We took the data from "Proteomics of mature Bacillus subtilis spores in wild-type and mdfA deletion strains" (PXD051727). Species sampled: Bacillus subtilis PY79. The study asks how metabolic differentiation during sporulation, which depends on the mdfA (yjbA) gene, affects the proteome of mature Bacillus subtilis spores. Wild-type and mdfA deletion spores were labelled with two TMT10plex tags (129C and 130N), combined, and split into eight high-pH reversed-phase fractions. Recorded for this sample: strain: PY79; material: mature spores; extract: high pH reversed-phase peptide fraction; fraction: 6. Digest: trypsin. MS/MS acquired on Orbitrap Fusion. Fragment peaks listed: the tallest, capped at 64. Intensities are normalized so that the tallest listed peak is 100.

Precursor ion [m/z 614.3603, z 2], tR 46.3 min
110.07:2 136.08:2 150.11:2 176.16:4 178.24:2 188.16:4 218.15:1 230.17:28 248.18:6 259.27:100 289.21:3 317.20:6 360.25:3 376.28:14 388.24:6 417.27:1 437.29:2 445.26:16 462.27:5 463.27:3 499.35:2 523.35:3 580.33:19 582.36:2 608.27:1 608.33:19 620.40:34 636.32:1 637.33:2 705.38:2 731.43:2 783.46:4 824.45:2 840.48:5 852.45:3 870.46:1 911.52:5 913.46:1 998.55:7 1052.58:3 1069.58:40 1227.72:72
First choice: [+229.1629]-SAGYPFK[+229.1629] (99%)
Theoretical neutral mass: 1226.7065 Da
Mass error: -0.4 ppm
Matched intensity: 56%
Bond coverage: 6 of 6
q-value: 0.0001
Species: Bacillus subtilis
Measured neutral mass: 1226.706 Da
Matched peaks: immonium Y = 136.08; intact tag = 230.17; a1 = 289.21; b1 = 317.20; a2 = 360.25; y1 = 376.28; b2 = 388.24; a3 = 417.27; b3 = 445.26; y2 = 523.35; a4 = 580.33; b4 = 608.33; y3 = 620.40; b5 = 705.38; y4 = 783.46; a6 = 824.45; y5 = 840.48; b6 = 852.45; y6 = 911.52; parent = 1227.72